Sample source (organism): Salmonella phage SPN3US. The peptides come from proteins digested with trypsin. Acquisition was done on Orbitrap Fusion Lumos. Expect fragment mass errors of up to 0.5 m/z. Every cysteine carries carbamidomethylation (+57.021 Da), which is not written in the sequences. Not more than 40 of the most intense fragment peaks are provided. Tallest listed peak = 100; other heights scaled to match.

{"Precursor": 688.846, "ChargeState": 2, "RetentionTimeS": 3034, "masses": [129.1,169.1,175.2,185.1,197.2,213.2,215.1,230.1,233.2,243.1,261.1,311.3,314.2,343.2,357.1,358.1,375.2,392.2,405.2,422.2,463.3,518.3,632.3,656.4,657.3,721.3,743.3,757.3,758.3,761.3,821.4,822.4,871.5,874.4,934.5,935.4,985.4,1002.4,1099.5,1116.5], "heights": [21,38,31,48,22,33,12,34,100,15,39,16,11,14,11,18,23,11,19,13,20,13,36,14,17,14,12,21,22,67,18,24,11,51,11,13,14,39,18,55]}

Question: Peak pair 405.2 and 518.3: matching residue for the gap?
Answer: Spacing 113.1 -> leucine or isoleucine (L/I), residue mass 113.1.

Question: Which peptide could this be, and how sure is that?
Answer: M[Oxidation]LNQLENLTER
Confidence: 99%

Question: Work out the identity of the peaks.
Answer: 175.2 [y1] | 405.2 [y3] | 518.3 [y4] | 632.3 [y5] | 761.3 [y6] | 874.4 [y7] | 1002.4 [y8] | 1116.5 [y9] | 261.1 [b2] | 375.2 [b3] | 743.3 [y6-H2O] | 985.4 [y8-NH3] | 1099.5 [y9-NH3] | 243.1 [b2-H2O] | 357.1 [b3-H2O] | 358.1 [b3-NH3] | 233.2 [a2]

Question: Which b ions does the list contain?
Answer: b2 and b3.

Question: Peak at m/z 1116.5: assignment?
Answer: Ion y9 is the peak at m/z 1116.5: the last 9 residues (NQLENLTER), charge 1+.

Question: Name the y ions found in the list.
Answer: y1, y3, y4, y5, y6, y7, y8 and y9.

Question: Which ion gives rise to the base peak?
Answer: m/z 233.2: a2, the first 2 residues (ML), charge 1+, minus CO.